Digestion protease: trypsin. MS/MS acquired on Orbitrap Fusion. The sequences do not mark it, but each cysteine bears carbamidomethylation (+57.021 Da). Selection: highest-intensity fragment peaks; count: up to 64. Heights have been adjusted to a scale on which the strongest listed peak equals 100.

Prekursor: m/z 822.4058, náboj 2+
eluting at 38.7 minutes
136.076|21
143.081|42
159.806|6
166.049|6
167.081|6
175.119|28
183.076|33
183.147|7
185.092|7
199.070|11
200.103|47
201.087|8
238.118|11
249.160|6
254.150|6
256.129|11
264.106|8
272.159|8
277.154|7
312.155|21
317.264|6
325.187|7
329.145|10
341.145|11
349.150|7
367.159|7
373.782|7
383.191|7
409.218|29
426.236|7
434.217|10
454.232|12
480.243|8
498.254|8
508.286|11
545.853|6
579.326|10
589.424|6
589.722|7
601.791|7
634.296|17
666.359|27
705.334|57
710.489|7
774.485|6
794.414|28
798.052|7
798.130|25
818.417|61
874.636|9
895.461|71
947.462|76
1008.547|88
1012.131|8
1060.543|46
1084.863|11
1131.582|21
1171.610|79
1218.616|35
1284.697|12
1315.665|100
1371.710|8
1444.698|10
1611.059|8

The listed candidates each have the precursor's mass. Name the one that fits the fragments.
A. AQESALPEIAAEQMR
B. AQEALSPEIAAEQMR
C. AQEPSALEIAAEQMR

Answer: C, AQEPSALEIAAEQMR.

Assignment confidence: very strong
Marked peaks:
y1 175.119
y3 434.217
y5 634.296
y6 705.334
y7 818.417
y8 947.462
y9 1060.543
y10 1131.582
y11 1218.616
y12 1315.665
y13 1444.698
b2 200.103
b3 329.145
b2-NH3 183.076
int. AA 143.081
int. PS-H2O 167.081
int. PS 185.092
int. AE 201.087
int. PSA-H2O 238.118
int. SAL-H2O 254.150
int. PSA 256.129
int. SAL 272.159
int. PSALE 498.254